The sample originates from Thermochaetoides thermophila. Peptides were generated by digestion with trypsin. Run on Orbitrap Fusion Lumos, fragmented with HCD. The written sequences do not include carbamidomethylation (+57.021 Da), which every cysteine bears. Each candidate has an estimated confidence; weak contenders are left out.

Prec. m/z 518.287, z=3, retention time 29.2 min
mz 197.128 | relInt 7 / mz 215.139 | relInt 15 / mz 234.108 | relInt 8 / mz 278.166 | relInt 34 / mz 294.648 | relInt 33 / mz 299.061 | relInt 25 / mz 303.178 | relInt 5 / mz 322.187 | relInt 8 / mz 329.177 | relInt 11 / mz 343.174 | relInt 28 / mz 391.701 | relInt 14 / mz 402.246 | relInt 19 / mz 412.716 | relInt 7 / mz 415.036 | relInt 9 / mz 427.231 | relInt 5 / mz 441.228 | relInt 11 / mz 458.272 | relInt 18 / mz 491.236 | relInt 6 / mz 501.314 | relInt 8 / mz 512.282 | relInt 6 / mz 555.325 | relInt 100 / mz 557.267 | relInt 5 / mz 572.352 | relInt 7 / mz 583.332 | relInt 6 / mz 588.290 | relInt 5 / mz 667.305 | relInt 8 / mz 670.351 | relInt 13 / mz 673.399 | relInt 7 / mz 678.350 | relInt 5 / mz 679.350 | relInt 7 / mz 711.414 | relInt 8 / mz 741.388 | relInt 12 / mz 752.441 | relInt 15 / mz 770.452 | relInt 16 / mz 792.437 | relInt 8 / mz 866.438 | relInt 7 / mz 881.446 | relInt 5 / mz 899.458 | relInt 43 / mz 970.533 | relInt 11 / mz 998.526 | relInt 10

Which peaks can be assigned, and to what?
555.325 y(5); 899.458 b(9); 278.166 y(5)^2+; 458.272 y(4); 670.351 b(6); 741.388 b(7); 970.533 a(10); 441.228 b(9)-H2O^2+; 998.526 b(10); 711.414 y(7); 197.128 internal VP; 412.716 b(8)-H2O^2+; 512.282 parent-H2O^3+; 557.267 b(5); 881.446 b(9)-H2O

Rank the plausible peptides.
SRPESLATGVPPSVR
Confidence: near certain
Not ruled out: none in contention

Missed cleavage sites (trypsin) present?
No, none.

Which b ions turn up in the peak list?
b5, b6, b7, b9 and b10.

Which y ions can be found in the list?
y4, y5 and y7.